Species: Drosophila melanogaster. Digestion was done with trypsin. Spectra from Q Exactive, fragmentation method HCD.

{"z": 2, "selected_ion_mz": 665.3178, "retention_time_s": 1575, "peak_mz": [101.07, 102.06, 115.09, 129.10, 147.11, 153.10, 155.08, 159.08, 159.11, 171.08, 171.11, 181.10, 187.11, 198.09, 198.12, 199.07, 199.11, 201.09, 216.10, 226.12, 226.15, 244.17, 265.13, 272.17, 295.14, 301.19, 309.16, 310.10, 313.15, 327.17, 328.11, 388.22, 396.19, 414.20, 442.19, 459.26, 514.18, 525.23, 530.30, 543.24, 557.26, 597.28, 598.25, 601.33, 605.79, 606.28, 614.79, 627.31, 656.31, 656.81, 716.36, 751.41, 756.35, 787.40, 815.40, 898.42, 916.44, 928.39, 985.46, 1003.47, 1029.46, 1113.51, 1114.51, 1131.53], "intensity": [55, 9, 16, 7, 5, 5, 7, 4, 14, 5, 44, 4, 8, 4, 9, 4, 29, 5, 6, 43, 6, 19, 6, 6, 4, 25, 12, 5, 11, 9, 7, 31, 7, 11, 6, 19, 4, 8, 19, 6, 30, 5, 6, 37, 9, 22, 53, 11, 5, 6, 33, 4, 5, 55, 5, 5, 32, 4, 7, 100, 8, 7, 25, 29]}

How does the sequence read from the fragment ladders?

Neutral precursor mass: 1328.621 Da, from m/z 665.3178 at charge 2+.

y ions read from the C-terminal end; the starting point is water plus a proton (19.018):
y1 147.11: +128.09 = K
y2 244.17: +97.06 = P
y3 301.19: +57.02 = G
y4 388.22: +87.03 = S
y5 459.26: +71.04 = A
y6 530.30: +71.04 = A
y7 601.33: +71.03 = A
y8 716.36: +115.03 = D
y9 787.40: +71.04 = A
y10 916.44: +129.04 = E
y11 1003.47: +87.03 = S
y12 1131.53: +128.06 = Q
What remains between the final y ion and the whole peptide (MH+)? 198.10 = a gap that may be P + T (this step gives no order)

b series, reading in from the N-terminus, initial value a proton (1.007):
b2 199.11: +198.10 = a gap that may be P + T (this step gives no order)
b3 327.17: +128.06 = Q
b4 414.20: +87.03 = S
b5 543.24: +129.04 = E
b? 1029.46: +486.22 = residues left unassigned
Spacing between the final b ion and MH+ minus water: 282.16 = residues left unassigned

These singly charged ions give only part of the sequence: <gap 198.10>QSEADAAASGPK.

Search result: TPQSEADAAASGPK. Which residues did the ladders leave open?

- TP: calculated 198.100, observed 198.10
The whole peptide comes to 1328.621 Da, against 1328.621 measured.

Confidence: almost certain, 99%
Fragment matches: y1 147.11; y2 244.17; y3 301.19; y4 388.22; y5 459.26; y6 530.30; y7 601.33; y8 716.36; y9 787.40; y10 916.44; y11 1003.47; y12 1131.53; y13++ 614.79; b2 199.11; b3 327.17; b4 414.20; b5 543.24; b11 1029.46; y1-H2O 129.10; y10-H2O 898.42; y11-H2O 985.46; y12-H2O 1113.51; y12-NH3 1114.51; y12-H2O++ 557.26; y13-H2O++ 605.79; y13-NH3++ 606.28; b2-H2O 181.10; b3-H2O 309.16; b4-H2O 396.19; b5-H2O 525.23; a2 171.11; p-H2O++ 656.31; int(GP) 155.08; int(AS) 159.08; int(QS-H2O) 198.09; int(PQ-CO) 198.12; int(EA) 201.09; int(QS) 216.10; int(PQ) 226.12; int(PQS-H2O) 295.14; int(PQS) 313.15; int(PQSE) 442.19; Q immonium 101.07; E immonium 102.06; p-H2O++ isotope 656.81